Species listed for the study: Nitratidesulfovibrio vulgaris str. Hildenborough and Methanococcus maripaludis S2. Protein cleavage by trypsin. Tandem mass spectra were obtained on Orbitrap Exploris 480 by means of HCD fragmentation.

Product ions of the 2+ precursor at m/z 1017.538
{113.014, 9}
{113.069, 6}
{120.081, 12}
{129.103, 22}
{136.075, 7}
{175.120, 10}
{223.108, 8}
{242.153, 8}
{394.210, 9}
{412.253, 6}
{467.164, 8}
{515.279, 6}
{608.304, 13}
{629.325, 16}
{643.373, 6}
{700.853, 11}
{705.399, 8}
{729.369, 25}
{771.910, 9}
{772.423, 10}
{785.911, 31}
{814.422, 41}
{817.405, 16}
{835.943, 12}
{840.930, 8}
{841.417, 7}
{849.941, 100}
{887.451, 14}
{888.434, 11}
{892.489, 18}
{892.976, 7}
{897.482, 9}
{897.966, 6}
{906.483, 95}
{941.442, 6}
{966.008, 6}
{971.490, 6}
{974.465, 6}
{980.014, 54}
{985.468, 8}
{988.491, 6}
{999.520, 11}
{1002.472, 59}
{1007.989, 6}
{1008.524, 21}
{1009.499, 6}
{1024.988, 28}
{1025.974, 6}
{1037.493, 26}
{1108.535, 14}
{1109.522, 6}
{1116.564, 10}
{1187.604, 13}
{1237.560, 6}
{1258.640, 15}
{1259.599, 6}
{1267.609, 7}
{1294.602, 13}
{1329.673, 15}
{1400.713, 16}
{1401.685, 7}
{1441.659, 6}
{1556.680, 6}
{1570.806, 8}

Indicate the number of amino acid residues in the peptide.
21 residues in total.

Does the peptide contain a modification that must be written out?
Nope.

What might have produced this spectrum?
KEEKKEDTGAAAAAGLGALFG [secure]

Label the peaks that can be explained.
120.081,imm F
223.108,y2
242.153,internal AGL
515.279,b4
643.373,b5
700.853,b14++
705.399,y8
729.369,b15++
772.423,b6
785.911,b16++
814.422,b17++
840.930,b18-H2O++
841.417,b18-NH3++
849.941,b18++
887.451,b7
897.482,b19-H2O++
897.966,b19-NH3++
906.483,b19++
971.490,b20-NH3++
980.014,b20++
988.491,b8
1008.524,prec-H2O++
1116.564,b10
1187.604,b11
1258.640,b12
1329.673,b13
1400.713,b14
1570.806,b16